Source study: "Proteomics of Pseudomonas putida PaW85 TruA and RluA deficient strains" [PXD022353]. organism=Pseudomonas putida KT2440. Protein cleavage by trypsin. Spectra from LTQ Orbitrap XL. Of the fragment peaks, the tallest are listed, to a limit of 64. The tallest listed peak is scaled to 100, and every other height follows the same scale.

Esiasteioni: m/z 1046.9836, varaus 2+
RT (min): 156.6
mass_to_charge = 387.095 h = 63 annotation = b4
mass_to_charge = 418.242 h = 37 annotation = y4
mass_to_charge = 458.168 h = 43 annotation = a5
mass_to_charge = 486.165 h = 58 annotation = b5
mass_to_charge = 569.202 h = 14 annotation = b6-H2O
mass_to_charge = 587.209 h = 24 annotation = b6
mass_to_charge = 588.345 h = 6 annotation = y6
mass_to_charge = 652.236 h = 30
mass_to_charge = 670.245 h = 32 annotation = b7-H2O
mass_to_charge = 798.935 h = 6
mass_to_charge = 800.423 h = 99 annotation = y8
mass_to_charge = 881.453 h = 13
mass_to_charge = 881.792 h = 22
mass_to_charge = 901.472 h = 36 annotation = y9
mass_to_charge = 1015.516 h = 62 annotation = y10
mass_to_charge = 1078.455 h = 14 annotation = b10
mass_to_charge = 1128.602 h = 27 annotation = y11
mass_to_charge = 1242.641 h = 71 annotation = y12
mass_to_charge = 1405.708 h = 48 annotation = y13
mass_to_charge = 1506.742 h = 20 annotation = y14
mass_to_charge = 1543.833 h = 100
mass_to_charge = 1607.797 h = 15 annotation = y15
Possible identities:
1) C(+39.99)ADGVTTYNLNTPDAVAATR - more likely than not
Measured neutral mass: 2091.953 Da